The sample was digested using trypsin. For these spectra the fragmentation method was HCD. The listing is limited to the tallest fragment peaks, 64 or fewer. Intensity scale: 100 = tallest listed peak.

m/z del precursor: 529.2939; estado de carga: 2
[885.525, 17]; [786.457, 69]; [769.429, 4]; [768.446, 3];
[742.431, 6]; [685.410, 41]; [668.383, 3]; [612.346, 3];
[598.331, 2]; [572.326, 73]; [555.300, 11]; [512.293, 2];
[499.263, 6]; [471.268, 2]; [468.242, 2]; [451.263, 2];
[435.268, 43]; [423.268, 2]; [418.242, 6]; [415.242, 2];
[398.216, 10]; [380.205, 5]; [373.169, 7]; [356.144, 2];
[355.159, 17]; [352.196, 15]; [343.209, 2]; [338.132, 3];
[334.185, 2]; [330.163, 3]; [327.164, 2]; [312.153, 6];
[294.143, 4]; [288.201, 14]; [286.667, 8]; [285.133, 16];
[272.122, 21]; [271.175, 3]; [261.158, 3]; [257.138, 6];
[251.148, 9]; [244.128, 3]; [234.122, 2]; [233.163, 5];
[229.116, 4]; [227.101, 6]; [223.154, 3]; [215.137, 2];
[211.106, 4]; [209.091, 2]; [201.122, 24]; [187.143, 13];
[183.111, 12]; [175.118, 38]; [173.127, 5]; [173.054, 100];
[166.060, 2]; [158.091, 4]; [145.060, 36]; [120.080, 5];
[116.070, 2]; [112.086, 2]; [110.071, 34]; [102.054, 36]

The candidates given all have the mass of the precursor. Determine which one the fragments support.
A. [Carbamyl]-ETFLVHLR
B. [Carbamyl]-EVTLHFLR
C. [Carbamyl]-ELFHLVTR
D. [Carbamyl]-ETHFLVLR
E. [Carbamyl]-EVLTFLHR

Selected: B, [Carbamyl]-EVTLHFLR. Matches among the b and y ions: 4 for A, 12 for B, 3 for C, 4 for D and 7 for E.

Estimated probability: 99%
Annotation: b1 (173.054); y4 (572.326); y6 (786.457); y3 (435.268); y5 (685.410); y1 (175.118); a1 (145.060); imm. E (102.054); imm. H (110.071); int(VT) (201.122); b2 (272.122); y7 (885.525); b3-H2O (355.159); int(HF) (285.133); int(TLH) (352.196); y2 (288.201); int(TL-CO) (187.143); int(VT-H2O) (183.111); y4-NH3 (555.300); int(LHF) (398.216); int(LH) (251.148); y4++ (286.667); b3 (373.169); y3-NH3 (418.242); int(HF-CO) (257.138); int(TLHF) (499.263); imm. F (120.080); int(VT-CO) (173.127); int(FL-CO) (233.163); y1-NH3 (158.091); y6-NH3 (769.429); y2-NH3 (271.175); a2 (244.128); int(FL) (261.158); y5-NH3 (668.383); int(LH-CO) (223.154); y6-H2O (768.446); b4-H2O (468.242); int(VTLH) (451.263); int(TLH-H2O) (334.185); int(TL) (215.137); imm. R-NH3 (112.086); y5++ (343.209)